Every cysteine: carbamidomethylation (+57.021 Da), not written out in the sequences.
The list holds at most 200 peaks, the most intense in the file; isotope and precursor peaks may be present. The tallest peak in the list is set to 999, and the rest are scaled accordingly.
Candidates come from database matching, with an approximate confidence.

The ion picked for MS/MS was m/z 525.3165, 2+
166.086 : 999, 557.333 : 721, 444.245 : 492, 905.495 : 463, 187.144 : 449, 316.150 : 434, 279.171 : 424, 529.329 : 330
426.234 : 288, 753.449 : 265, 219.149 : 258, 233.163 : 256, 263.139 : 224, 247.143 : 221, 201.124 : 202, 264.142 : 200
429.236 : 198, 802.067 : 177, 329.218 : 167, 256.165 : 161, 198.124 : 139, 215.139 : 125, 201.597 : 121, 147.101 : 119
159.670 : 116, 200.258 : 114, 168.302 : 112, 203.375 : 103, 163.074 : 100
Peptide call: KSLDIITLF - 99%
Modified residues: none
Molecular formula: C50H84N10O14
Calculated monoisotopic mass: 1048.6168 Da
Precursor mass error: +1.5 ppm
Explained intensity: 61%
Cleavages seen: 5 of 8
Species: Madurella mycetomatis
Order not shown by the fragments: K1-L3, I6-T7
Peak identities:
- y1, 166.086
- y2, 279.171
- b3, 329.218
- b4, 444.245
- b5, 557.333
- b2-H2O, 198.124
- b4-H2O, 426.234
- b7-H2O, 753.449
- int IT-CO, 187.144
- int SL, 201.124
- int IT, 215.139
- int SLD, 316.150
- int SLDI, 429.236

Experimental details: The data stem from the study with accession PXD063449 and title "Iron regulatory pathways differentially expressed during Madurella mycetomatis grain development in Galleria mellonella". The sample was sourced from Madurella mycetomatis. Experimental condition: strain: MM55; material: mycelia; treatment: iron limitation; time: 7 days; medium: iron-deplete yeast nitrogen base with glucose and glutamine, pH 6.5; extract: SDS lysate, FASP tryptic digest. Proteins were proteolysed with trypsin. The instrument was Q Exactive, and the fragmentation method was HCD.